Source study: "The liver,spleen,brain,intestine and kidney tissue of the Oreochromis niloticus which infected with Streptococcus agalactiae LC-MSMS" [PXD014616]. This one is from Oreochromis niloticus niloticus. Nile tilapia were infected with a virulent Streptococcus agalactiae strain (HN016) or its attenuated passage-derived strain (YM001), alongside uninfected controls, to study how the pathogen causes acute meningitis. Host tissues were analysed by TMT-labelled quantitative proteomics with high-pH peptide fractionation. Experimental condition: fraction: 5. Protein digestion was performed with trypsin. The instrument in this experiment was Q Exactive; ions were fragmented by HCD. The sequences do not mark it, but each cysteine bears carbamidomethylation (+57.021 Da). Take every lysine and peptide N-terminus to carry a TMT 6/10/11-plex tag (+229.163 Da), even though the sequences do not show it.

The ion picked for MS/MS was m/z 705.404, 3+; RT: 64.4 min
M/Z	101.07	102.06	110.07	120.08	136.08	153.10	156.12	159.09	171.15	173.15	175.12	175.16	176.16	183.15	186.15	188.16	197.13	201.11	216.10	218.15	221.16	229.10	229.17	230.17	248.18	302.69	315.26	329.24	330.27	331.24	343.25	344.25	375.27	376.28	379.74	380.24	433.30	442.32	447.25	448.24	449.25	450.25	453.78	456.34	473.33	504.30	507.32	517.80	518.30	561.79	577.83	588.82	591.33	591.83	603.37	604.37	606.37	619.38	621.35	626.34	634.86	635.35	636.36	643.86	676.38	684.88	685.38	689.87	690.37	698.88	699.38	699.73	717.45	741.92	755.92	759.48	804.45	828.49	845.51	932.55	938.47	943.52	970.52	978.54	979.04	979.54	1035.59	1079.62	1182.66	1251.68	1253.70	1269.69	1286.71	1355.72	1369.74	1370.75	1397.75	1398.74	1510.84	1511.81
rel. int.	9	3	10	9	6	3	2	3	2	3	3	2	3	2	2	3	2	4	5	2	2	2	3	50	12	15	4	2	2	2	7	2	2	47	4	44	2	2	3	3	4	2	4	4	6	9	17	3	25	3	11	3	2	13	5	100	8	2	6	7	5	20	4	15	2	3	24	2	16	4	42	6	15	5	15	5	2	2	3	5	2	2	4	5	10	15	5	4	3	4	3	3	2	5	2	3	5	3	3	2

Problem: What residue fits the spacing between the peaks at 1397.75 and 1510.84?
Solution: Here the gap is 113.09, a match for leucine or isoleucine (L/I) with its residue mass of 113.08.

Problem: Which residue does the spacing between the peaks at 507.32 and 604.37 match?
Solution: That is a gap of 97.05, so it matches proline (P) (residue mass 97.05).

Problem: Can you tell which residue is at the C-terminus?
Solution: K, that is, lysine.

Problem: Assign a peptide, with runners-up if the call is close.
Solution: GKDFEFSQLPMK
Estimated confidence: 0.99

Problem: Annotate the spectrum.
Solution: 604.37 (y3) | 230.17 (intact tag) | 376.28 (y1) | 380.24 (b3++) | 699.38 (b8++) | 518.30 (b5++) | 635.35 (b7++) | 507.32 (y2) | 690.37 (b8-H2O++) | 302.69 (y3++) | 717.45 (y4) | 755.92 (b9++) | 591.83 (b6++) | 101.07 (imm(Q)) | 120.08 (imm(F)) | 626.34 (b7-H2O++) | 699.73 (precursor-NH3+++) | 1397.75 (b8) | 1035.59 (b5) | 932.55 (y6) | 1355.72 (y9) | 759.48 (b3) | 216.10 (int(SQ)) | 201.11 (int(PM-CO)) | 453.78 (b4++) | 1251.68 (b7-H2O) | 1079.62 (y7) | 845.51 (y5) | 1182.66 (b6) | 1269.69 (b7) | 1510.84 (b9) | 102.06 (imm(E)) | 804.45 (b10++) | 229.10 (int(PM)) | 828.49 (y5-NH3)

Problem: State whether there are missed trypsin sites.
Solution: 1 altogether: after K2.

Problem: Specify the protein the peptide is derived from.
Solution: Signal recognition particle receptor subunit beta (srprb, A0A669BVA7), residues 295 to 306.

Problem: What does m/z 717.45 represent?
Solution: Assignment for m/z 717.45: y4, i.e. the last 4 residues (LPMK), charge 1+.

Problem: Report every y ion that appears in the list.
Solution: y1, y2, y3, y4, y5, y6, y7 and y9.